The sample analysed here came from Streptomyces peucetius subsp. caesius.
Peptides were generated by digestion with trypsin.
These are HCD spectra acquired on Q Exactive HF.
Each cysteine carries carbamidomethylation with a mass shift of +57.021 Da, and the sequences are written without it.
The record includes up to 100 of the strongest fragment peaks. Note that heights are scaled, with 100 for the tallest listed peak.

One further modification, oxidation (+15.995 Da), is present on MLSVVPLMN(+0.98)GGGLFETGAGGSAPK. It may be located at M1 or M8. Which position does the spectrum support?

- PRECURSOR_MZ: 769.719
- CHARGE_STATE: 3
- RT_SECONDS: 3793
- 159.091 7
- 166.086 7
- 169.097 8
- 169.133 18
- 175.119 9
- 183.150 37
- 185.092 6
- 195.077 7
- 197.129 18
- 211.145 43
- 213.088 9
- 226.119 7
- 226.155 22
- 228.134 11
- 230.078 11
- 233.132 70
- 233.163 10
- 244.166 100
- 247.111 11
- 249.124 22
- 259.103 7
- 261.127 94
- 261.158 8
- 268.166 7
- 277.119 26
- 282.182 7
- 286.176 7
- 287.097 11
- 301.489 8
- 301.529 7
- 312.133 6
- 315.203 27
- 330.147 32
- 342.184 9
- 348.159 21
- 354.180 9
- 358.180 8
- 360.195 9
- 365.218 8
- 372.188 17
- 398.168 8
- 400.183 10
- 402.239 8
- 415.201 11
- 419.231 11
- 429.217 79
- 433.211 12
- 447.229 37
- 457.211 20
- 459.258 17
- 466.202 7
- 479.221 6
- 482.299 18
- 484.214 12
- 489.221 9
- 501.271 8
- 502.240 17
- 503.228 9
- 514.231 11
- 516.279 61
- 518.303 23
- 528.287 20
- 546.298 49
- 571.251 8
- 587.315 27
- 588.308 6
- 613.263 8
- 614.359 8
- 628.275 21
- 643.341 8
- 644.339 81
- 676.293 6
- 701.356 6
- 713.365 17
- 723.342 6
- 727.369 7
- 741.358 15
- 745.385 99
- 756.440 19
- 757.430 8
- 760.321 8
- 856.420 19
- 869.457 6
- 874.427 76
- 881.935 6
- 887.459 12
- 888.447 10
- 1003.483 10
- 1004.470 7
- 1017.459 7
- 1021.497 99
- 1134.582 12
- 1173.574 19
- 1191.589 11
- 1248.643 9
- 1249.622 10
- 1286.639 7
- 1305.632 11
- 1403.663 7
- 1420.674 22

Judged by b2 at 261.127, b4 at 447.229 and b5 at 546.298, the fit is to M1 and not to M8. The answer is M1, corresponding to M(+15.99)LSVVPLMN(+0.98)GGGLFETGAGGSAPK.

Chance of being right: 95%
Marked peaks: int(AP) at 169.097; int(PL-CO) at 183.150; b2-CH4SO at 197.129; int(PL) at 211.145; y2-H2O at 226.155; int(GGL) at 228.134; int(N(+0.98)GG) at 230.078; a2 at 233.132; y2 at 244.166; int(FE-CO) at 249.124; b2 at 261.127; int(LF) at 261.158; int(SVV-H2O) at 268.166; int(FE) at 277.119; int(SVV) at 286.176; int(N(+0.98)GGG) at 287.097; y3 at 315.203; b3-H2O at 330.147; int(PLM) at 342.184; b3 at 348.159; y4 at 402.239; a4 at 419.231; b4-H2O at 429.217; b4 at 447.229; int(PLMN(+0.98)) at 457.211; y5 at 459.258; b5-CH4SO at 482.299; y11-H2O(2+) at 502.240; int(PLMN(+0.98)G) at 514.231; y6 at 516.279; a5 at 518.303; b5-H2O at 528.287; b5 at 546.298; int(PLMN(+0.98)GG) at 571.251; y7 at 587.315; y8 at 644.339; y9-H2O at 727.369; y9 at 745.385; b7 at 756.440; y10-H2O at 856.420; b8-H2O at 869.457; y10 at 874.427; y11-H2O at 1003.483; y11-NH3 at 1004.470; y11 at 1021.497; y12 at 1134.582; b12 at 1173.574; y13 at 1191.589; b13 at 1286.639; y15 at 1305.632; y16 at 1420.674